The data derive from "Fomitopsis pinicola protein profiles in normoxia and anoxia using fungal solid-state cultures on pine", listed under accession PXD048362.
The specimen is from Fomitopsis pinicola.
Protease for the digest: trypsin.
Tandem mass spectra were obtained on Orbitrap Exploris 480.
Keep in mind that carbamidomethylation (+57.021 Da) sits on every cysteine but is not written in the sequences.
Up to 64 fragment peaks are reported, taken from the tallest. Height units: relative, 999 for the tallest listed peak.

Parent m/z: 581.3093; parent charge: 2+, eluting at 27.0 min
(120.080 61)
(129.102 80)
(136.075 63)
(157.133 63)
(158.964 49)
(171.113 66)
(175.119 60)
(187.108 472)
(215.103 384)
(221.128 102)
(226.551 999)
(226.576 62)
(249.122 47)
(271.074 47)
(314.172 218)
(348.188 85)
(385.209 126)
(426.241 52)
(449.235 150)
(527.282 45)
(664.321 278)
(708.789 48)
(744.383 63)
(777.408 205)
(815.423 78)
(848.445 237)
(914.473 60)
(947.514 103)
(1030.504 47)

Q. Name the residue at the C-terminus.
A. Lysine (K)

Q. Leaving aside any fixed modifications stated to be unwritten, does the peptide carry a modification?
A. None.

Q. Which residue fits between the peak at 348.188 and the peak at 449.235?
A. The gap is 101.047, which matches threonine (T), residue mass 101.048.

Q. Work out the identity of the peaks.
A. 129.10 y1-H2O | 171.11 internal VA | 187.11 a2 | 215.10 b2 | 314.17 b3 | 348.19 y4 | 385.21 b4 | 449.24 y5 | 664.32 y7 | 777.41 y8 | 848.45 y9 | 947.51 y10

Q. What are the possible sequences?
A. DVVAISQTGSGK, probability 0.99

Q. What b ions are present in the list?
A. b2, b3 and b4.

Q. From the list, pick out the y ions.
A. y4, y5, y7, y8, y9 and y10.

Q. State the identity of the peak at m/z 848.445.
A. At m/z 848.445 the ion is y9, which denotes the last 9 residues (AISQTGSGK), charge 1+.